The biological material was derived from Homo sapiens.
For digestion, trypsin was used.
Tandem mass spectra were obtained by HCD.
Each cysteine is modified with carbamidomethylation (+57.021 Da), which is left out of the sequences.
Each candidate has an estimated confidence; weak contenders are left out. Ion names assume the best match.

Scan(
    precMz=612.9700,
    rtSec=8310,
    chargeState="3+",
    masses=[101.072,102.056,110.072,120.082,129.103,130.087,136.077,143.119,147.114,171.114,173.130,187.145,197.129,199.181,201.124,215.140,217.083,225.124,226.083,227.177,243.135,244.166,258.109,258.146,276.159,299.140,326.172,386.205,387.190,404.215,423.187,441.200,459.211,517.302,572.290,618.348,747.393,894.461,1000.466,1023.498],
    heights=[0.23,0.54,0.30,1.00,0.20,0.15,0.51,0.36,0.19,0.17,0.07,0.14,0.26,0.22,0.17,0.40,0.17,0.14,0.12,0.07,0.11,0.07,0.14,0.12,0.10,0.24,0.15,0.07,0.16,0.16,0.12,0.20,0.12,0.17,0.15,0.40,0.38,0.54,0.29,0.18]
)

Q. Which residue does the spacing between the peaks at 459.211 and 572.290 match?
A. The interval measures 113.079 and matches leucine or isoleucine (L/I), residue mass 113.084.

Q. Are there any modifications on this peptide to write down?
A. None to report.

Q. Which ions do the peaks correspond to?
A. {"y1 +K": 147.114, "y2 +E": 276.159, "y3 +Q": 404.215, "y4 +L": 517.302, "y5 +T": 618.348, "y6 +E": 747.393, "y7 +F": 894.461, "y8 +E": 1023.498, "b2 +EL": 243.135, "b4 +TD": 459.211, "b5 +L": 572.290, "y1-H2O": 129.103, "y1-NH3": 130.087, "y2-H2O": 258.146, "y3-H2O": 386.205, "y3-NH3": 387.190, "b2-H2O": 225.124, "b3-H2O": 326.172, "b4-H2O": 441.200, "a1": 102.056, "a2": 215.140, "int(TD)": 217.083, "int(QE)": 258.109, "Q immonium": 101.072, "F immonium": 120.082}

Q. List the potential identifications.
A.
  ELTDLNQEFETLQEK (prob. 0.99)

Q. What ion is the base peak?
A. m/z 120.082, ion F immonium, the immonium ion of phenylalanine.

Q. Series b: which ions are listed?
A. b2, b4 and b5.

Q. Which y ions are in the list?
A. y1, y2, y3, y4, y5, y6, y7 and y8.

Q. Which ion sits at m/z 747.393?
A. Peak at m/z 747.393, assigned y6: the last 6 residues (ETLQEK), charge 1+.